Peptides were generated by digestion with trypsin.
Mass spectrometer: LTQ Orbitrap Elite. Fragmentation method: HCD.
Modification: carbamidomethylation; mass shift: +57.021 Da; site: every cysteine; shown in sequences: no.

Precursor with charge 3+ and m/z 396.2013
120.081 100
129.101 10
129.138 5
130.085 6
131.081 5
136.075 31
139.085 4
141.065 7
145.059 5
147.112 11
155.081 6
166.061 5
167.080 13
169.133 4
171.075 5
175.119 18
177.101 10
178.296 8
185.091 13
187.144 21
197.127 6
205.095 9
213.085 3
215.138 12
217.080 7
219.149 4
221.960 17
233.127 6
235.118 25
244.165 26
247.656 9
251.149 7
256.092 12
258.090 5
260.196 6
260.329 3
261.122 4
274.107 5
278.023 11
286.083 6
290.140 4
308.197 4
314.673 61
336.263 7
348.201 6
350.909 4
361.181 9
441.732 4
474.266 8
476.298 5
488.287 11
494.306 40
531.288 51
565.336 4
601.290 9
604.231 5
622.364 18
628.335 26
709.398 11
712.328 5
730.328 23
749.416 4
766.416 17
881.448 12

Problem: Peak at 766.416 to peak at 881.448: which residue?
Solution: The distance between the peaks is 115.032, which fits the residue mass of aspartate (D), 115.027.

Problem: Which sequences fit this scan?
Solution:
* FGTDGSGAPHLK (90%)

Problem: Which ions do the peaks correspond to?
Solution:
- Imm-F, 120.081
- y1-H2O+, 129.101
- y1-NH3+, 130.085
- y1+, 147.112
- a2+, 177.101
- b2+, 205.095
- y4++, 247.656
- y2+, 260.196
- internal-PHL, 348.201
- y4-H2O+, 476.298
- y4+, 494.306
- y5+, 565.336
- b7-H2O+, 604.231
- y6+, 622.364
- y7+, 709.398
- y8+, 766.416
- y9+, 881.448

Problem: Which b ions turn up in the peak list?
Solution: b2.

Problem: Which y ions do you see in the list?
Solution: y1, y2, y4, y5, y6, y7, y8 and y9.